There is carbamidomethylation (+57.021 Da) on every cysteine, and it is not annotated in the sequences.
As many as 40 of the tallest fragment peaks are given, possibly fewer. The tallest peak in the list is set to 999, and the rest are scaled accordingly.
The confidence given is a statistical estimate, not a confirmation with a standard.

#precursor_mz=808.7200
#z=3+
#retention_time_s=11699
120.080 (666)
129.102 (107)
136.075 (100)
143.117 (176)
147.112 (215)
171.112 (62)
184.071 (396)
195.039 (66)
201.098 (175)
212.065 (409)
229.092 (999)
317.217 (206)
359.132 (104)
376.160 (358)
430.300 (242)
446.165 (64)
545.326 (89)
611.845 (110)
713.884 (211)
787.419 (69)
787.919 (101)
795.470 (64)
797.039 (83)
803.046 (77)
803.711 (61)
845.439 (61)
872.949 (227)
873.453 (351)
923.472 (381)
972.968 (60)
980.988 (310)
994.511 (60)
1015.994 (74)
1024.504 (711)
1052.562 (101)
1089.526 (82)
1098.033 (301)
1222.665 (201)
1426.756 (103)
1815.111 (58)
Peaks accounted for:
- b2, 229.092
- y19^2+, 1024.504
- immonium F, 120.080
- b2-NH3, 212.065
- y17^2+, 923.472
- b3, 376.160
- y16^2+ iso1, 873.453
- y18^2+, 980.988
- y20^2+, 1098.033
- y4, 430.300
- y16^2+, 872.949
- y1, 147.112
- y13^2+, 713.884
- y3, 317.217
- y11, 1222.665
- internal GI-CO, 143.117
- a2, 201.098
- y11^2+, 611.845
- y1-H2O, 129.102
- b3-NH3, 359.132
- y13, 1426.756
- y9, 1052.562
- y14^2+ iso1, 787.919
- y5, 545.326
- y20-NH3^2+, 1089.526
- y19-NH3^2+, 1015.994
- y14^2+, 787.419
- y7, 795.470
- b4-NH3, 446.165
- internal GI, 171.112
Proposed peptides:
  NNFSDTGNFGFGIQEHIDLGIK picked at isotope +1: 90%
Modified residues: none
Elemental formula: C108H159N29O35
Share of listed intensity explained: 88%
Protein: Large ribosomal subunit protein uL5 (RPL11, P62913)
Residues: 97-118
Neutral mass: 2423.138 Da (M+1 peak)
Stretches of unproven order: G7-N8, G10-F11, G12-I13, Q14-E15, H16-I17, G20-I21

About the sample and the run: Sample from Homo sapiens. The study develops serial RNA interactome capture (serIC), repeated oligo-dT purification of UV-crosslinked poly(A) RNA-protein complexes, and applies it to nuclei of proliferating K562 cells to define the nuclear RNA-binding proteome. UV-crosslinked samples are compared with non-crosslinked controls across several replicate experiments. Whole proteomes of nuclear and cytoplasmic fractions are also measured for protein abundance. Sample conditions: strain: K562; material: nuclei; treatment: none (non-crosslinked control); extract: serial poly(A) RNA interactome capture; method: nanoLC-MS/MS Q Exactive Plus, data-dependent; fraction: strong anion exchange pH 6. Digestion protease: trypsin. Precursors were fragmented using HCD.